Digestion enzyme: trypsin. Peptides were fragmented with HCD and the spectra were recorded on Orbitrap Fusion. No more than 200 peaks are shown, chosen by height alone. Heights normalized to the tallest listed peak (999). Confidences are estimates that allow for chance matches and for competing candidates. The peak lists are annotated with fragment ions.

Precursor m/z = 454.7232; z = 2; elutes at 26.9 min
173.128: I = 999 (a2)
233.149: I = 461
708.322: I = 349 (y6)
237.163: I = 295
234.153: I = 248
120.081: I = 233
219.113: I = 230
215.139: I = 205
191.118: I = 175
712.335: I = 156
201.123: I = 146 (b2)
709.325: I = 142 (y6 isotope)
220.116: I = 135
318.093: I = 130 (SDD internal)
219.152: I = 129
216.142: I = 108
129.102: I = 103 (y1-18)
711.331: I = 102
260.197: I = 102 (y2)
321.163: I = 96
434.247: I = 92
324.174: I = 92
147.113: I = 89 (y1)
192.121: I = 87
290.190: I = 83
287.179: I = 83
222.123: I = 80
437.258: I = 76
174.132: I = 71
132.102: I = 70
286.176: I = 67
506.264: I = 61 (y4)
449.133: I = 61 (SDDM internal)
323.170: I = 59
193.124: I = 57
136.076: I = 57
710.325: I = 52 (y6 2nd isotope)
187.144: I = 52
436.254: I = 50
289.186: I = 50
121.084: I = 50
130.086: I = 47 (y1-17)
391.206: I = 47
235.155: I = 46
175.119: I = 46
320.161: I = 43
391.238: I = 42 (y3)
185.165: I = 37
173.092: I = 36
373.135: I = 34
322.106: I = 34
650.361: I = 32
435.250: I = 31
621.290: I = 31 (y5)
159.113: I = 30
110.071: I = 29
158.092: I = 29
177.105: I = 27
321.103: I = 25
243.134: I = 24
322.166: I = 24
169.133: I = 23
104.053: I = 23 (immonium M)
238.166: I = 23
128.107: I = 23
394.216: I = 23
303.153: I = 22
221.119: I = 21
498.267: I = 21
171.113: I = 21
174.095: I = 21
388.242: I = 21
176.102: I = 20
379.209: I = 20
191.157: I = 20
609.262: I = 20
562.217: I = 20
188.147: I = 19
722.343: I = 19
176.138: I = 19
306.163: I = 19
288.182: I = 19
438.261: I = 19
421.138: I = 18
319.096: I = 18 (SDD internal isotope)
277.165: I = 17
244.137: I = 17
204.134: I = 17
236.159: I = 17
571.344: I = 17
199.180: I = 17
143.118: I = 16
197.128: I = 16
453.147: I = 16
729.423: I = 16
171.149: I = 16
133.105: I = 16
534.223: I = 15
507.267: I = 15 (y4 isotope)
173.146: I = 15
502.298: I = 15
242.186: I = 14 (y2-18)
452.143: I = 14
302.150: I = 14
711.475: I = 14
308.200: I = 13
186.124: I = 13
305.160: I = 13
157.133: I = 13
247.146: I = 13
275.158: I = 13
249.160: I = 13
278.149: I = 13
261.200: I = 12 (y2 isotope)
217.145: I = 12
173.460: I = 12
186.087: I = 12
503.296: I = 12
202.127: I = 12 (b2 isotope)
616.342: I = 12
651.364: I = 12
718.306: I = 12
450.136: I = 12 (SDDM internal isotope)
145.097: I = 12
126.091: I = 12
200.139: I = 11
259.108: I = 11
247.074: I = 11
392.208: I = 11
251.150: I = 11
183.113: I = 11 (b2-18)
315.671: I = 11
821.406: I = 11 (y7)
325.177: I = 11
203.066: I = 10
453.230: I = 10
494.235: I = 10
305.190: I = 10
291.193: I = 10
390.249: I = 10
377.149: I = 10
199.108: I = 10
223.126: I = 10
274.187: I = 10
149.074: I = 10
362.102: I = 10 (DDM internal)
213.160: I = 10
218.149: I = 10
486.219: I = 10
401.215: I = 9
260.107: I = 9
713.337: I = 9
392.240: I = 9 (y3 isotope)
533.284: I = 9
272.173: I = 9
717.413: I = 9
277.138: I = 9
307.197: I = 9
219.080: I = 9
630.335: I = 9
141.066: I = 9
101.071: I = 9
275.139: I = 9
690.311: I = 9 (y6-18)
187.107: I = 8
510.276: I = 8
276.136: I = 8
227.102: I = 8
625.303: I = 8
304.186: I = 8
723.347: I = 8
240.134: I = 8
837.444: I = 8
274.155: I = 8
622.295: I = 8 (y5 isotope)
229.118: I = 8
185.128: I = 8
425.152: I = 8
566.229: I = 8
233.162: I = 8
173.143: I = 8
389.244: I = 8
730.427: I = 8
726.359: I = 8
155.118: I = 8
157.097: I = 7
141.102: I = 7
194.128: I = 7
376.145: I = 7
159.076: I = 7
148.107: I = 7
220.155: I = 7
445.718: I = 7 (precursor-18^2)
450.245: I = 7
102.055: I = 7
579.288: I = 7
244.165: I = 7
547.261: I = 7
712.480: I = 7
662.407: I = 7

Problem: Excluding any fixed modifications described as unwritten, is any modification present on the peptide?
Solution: The answer is no.

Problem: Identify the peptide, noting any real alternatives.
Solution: SLSDDMLK (secure, 99%)